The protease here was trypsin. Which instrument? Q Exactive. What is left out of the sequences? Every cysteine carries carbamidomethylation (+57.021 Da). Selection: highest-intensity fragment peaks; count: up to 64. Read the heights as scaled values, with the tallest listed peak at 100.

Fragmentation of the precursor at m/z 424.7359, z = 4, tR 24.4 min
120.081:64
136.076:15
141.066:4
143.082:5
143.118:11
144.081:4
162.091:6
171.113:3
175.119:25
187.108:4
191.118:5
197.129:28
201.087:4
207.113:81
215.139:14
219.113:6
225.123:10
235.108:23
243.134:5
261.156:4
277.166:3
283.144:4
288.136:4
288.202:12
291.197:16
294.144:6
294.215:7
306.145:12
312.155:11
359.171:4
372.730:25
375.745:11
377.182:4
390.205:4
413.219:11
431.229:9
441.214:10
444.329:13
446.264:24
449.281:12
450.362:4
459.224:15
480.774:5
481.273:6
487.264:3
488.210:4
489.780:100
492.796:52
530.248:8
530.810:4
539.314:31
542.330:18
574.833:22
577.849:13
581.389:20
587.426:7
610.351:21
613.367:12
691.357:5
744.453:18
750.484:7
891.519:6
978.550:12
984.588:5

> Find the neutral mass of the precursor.
1694.914 Da, which is the difference m/z − 1.00728 multiplied by 4.

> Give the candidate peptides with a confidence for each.
1. ELSFAAVSFYHK[+28.0313]LR (0.90)

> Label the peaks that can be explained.
120.081 = immonium F | 136.076 = immonium Y | 143.082 = int. AA | 143.118 = int. AV-CO | 171.113 = int. AV | 175.119 = y1 | 187.108 = int. VS | 191.118 = int. FA-CO | 207.113 = int. SF-CO | 215.139 = a2 | 219.113 = int. FA | 225.123 = b2-H2O | 235.108 = int. SF | 243.134 = b2 | 288.136 = int. SFA-H2O | 288.202 = y2 | 291.197 = y4++ | 306.145 = int. SFA | 312.155 = b3-H2O | 372.730 = y5++ | 377.182 = int. SFAA | 444.329 = y3 | 446.264 = y6++ | 459.224 = b4-H2O | 480.774 = y7-H2O++ | 489.780 = y7++ | 539.314 = y8++ | 574.833 = y9++ | 581.389 = y4 | 610.351 = y10++ | 744.453 = y5 | 891.519 = y6 | 978.550 = y7

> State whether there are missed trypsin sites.
No.

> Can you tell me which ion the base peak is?
m/z 489.780 corresponds to y7++, i.e. the last 7 residues (SFYHKLR), charge 2+.

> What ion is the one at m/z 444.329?
The signal at m/z 444.329 is annotated y3: the last 3 residues (KLR), charge 1+.